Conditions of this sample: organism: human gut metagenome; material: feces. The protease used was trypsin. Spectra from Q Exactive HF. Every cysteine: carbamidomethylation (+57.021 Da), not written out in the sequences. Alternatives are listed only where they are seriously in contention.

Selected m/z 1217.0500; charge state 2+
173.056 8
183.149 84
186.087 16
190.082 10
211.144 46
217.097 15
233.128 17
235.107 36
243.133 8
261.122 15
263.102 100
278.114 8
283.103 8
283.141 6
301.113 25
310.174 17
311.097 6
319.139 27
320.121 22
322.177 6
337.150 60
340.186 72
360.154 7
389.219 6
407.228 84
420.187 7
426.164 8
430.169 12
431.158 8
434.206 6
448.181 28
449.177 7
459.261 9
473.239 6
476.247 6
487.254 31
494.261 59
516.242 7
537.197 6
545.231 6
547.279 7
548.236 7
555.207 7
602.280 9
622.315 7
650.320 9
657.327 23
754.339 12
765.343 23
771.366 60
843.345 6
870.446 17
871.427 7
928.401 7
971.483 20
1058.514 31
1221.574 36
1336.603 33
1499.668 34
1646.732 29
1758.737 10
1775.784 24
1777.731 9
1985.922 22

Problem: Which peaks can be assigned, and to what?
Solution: y2 (310.174), y3 (407.228), y4 (494.261), y5 (657.327), y6 (771.366), y8 (971.483), y9 (1058.514), y10 (1221.574), y11 (1336.603), y12 (1499.668), y13 (1646.732), y14 (1775.784), y16 (1985.922), b2 (263.102), b3 (320.121), b4 (448.181), b5 (545.231), y3-H2O (389.219), y4-H2O (476.247), y6-NH3 (754.339), y10-H2O++ (602.280), b4-H2O (430.169), b4-NH3 (431.158), a2 (235.107), a4 (420.187), internal DG (173.056), internal PI-CO (183.149), internal GQ (186.087), internal PI (211.144), internal PY-CO (233.128), internal IE (243.133), internal PY (261.122), internal NY (278.114), internal GQP (283.141), internal DGQ (301.113), internal PIE-H2O (322.177), internal PIE (340.186), internal FYD (426.164), internal PIEF (487.254), internal EFYD (555.207), internal PIEFY (650.320), internal PIEFYD (765.343)

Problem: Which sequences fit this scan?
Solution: FDGQPIEFYDYSTVNYSPYK (99%)